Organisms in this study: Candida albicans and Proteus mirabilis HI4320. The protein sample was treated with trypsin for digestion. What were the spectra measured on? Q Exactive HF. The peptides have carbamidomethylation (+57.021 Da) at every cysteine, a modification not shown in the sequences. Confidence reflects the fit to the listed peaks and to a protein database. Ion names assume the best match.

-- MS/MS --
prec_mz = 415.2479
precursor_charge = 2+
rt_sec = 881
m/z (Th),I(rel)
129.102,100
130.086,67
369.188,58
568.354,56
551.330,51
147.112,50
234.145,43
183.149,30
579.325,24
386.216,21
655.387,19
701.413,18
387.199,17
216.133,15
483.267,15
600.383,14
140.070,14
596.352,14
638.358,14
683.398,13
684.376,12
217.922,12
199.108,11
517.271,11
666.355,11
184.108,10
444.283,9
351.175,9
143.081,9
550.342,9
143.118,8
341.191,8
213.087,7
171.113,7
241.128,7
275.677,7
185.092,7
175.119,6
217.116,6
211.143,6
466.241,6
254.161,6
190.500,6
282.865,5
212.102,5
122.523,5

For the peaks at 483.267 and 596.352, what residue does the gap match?
Difference 113.085, in line with leucine or isoleucine (L/I) (residue mass 113.084).

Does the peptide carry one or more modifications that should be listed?
Nope.

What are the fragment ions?
147.112	y1
234.145	y2
444.283	y4
600.383	y5
386.216	b3
483.267	b4
596.352	b5
129.102	y1-H2O
130.086	y1-NH3
216.133	y2-H2O
217.116	y2-NH3
212.102	b2-H2O
213.087	b2-NH3
369.188	b3-NH3
466.241	b4-NH3
579.325	b5-NH3
666.355	b6-NH3
568.354	a5
183.149	internal PI-CO
211.143	internal PI
254.161	internal RP

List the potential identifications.
1. QTRPISK, 95%